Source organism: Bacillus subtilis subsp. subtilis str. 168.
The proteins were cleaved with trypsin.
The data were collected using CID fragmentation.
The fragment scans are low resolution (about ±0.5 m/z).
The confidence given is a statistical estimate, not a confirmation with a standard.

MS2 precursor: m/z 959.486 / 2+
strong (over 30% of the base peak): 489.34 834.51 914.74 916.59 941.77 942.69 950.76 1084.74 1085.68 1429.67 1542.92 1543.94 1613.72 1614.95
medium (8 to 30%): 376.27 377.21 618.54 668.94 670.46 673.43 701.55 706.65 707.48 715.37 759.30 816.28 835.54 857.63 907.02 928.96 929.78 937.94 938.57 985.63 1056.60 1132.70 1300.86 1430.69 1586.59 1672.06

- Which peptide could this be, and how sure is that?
  SNNSNRLAQVSEEIAGTK
Probability: 99%

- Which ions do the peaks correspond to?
  m/z 376.27: y4
m/z 489.34: y5
m/z 618.54: y6
m/z 673.43: b6
m/z 701.55: y13(2+)
m/z 715.37: b13(2+)
m/z 834.51: y8
m/z 835.54: y8 M+1
m/z 857.63: b8
m/z 907.02: y17-H2O(2+)
m/z 950.76: prec-H2O(2+)
m/z 985.63: b9
m/z 1056.60: a10
m/z 1084.74: b10
m/z 1085.68: b10 M+1
m/z 1132.70: y11
m/z 1300.86: b12
m/z 1429.67: b13
m/z 1430.69: b13 M+1
m/z 1542.92: b14
m/z 1543.94: b14 M+1
m/z 1613.72: b15

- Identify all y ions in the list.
  y4, y5, y6, y8, y11 and y13.